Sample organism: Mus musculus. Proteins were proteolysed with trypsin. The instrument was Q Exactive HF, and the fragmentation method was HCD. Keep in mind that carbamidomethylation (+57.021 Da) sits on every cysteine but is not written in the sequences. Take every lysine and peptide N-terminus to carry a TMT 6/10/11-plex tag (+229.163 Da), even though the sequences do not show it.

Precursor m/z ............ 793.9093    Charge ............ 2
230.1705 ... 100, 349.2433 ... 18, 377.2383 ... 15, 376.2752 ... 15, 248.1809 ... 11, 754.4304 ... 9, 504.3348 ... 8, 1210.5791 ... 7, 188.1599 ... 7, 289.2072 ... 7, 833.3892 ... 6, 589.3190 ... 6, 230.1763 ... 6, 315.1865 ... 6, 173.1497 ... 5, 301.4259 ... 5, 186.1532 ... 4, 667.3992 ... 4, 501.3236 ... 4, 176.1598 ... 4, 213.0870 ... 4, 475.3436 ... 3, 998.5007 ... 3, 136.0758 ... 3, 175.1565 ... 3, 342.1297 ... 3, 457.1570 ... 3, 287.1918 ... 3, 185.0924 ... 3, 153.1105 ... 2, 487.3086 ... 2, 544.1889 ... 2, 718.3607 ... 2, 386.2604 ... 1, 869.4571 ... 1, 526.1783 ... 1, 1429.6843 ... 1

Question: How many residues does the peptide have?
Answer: The peptide is 9 residues long.

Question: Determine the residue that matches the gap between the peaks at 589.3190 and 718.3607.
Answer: The gap is 129.0417, which matches glutamate (E), residue mass 129.0426.

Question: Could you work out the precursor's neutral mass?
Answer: Mass (neutral) 1585.804 Da, computed as (m/z − 1.00728) × 2.

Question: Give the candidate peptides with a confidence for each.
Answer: FPDEDSYQK, 99%

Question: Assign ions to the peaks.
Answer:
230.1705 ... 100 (cleaved tag), 349.2433 ... 18 (a1), 377.2383 ... 15 (b1), 376.2752 ... 15 (y1), 248.1809 ... 11 (unassigned), 754.4304 ... 9 (y4), 504.3348 ... 8 (y2), 1210.5791 ... 7 (y8), 188.1599 ... 7 (unassigned), 289.2072 ... 7 (unassigned), 833.3892 ... 6 (b5), 589.3190 ... 6 (b3), 230.1763 ... 6 (unassigned), 315.1865 ... 6 (unassigned), 173.1497 ... 5 (unassigned), 301.4259 ... 5 (unassigned), 186.1532 ... 4 (unassigned), 667.3992 ... 4 (y3), 501.3236 ... 4 (unassigned), 176.1598 ... 4 (unassigned), 213.0870 ... 4 (unassigned), 475.3436 ... 3 (unassigned), 998.5007 ... 3 (y6), 136.0758 ... 3 (immonium Y), 175.1565 ... 3 (unassigned), 342.1297 ... 3 (internal PDE), 457.1570 ... 3 (internal PDED), 287.1918 ... 3 (unassigned), 185.0924 ... 3 (unassigned), 153.1105 ... 2 (unassigned), 487.3086 ... 2 (y2-NH3), 544.1889 ... 2 (internal PDEDS), 718.3607 ... 2 (b4), 386.2604 ... 1 (unassigned), 869.4571 ... 1 (y5), 526.1783 ... 1 (unassigned), 1429.6843 ... 1 (unassigned)

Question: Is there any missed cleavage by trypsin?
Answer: Zero missed sites.

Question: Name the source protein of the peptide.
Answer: Phosphofurin acidic cluster sorting protein 1 (Pacs1, Q8K212), residues 734 to 742.

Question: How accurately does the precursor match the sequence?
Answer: The calculated m/z comes out at 793.9088, for an error of +0.7 ppm.